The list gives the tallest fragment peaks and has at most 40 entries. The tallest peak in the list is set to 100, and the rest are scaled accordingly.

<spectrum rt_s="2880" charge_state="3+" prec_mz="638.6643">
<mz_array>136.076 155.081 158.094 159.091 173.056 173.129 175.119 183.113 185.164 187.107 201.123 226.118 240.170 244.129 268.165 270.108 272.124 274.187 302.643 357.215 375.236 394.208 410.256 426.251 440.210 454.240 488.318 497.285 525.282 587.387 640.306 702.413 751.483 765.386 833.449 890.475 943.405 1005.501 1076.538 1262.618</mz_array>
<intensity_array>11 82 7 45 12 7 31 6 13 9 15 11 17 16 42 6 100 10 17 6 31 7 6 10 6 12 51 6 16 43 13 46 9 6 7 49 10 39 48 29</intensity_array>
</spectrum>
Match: GDVIPGIWADGMDVLTVR [almost certain, 99%]
Modifications: none
Chemical formula: C85H136N22O26S
Calculated monoisotopic mass: 1912.9717 Da
Protein's organism: Echinococcus multilocularis
Precursor neutral mass: 1912.971 Da
Residues the ladder does not order: G1-D2, P5-I7
Peak annotations:
- b3, 272.124
- int. PG, 155.081
- y4, 488.318
- y8, 890.475
- y10, 1076.538
- y6, 702.413
- W immonium, 159.091
- y5, 587.387
- int. IPG, 268.165
- y9, 1005.501
- y1, 175.119
- y3, 375.236
- y11, 1262.618
- a3, 244.129
- int. PGIWA, 525.282
- int. TV, 201.123
- int. PGIWAD, 640.306
- b2, 173.056
- y2, 274.187
- y7, 833.449
- y1-NH3, 158.094
- int. TV-CO, 173.129
- y14²⁺, 765.386
- int. TV-H2O, 183.113

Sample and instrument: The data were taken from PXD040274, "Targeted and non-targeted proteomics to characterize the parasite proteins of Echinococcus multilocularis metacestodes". Origin (species): Echinococcus multilocularis. Experimental condition: material: metacestode vesicle tissue; method: nanoLC C18, Q Exactive, data-dependent label-free. The proteins underwent trypsin digestion. The fragmentation method was HCD.